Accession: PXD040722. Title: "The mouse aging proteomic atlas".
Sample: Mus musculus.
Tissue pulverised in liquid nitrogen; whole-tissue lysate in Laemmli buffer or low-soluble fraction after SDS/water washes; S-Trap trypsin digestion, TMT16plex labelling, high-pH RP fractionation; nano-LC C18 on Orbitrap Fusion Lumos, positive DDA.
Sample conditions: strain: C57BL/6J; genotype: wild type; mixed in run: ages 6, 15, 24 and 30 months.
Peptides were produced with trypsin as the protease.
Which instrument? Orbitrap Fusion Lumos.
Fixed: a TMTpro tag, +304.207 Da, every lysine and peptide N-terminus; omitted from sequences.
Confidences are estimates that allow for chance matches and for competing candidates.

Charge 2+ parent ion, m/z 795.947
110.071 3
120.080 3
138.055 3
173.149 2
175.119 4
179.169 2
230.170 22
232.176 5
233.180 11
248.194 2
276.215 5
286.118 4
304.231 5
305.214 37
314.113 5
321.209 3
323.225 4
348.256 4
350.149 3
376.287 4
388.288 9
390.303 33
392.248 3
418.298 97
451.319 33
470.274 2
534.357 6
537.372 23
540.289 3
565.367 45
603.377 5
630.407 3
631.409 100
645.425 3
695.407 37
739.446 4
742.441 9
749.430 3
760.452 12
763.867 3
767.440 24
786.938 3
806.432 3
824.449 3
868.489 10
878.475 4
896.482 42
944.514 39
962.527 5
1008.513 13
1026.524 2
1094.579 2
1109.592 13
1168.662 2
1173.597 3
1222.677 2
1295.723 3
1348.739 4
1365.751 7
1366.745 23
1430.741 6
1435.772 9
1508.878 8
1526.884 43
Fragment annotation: y1 +K 451.319; y3 +PM(+15.99) 695.407; y4 +E 824.449; y5 +W(+15.99) 1026.524; y6 +F 1173.597; b1 +L 418.298; b2 +F 565.367; b3 +W(+15.99) 767.440; b4 +E 896.482; y2-64 534.357; y3-64 631.409; y4-64 760.452; y4-18 806.432; y5-64 962.527; y5-18 1008.513; y6-64 1109.592; b3-18 749.430; b4-18 878.475; a1 390.303; a2 537.372; a3 739.446; a4 868.489; parent-18(2+) 786.938; int(FW(+15.99)) 350.149; F immonium 120.080; intact tag 305.214
Plausible peptides:
1) LFW(+15.99)EPM(+15.99)K (80%)
2) LFW(+15.99)EP(+15.99)MK (10%)
Too few site-determining ions to place the modification firmly.
From protein: Glutathione peroxidase 3 (Gpx3, P46412)
Precursor neutral mass: 1589.879 Da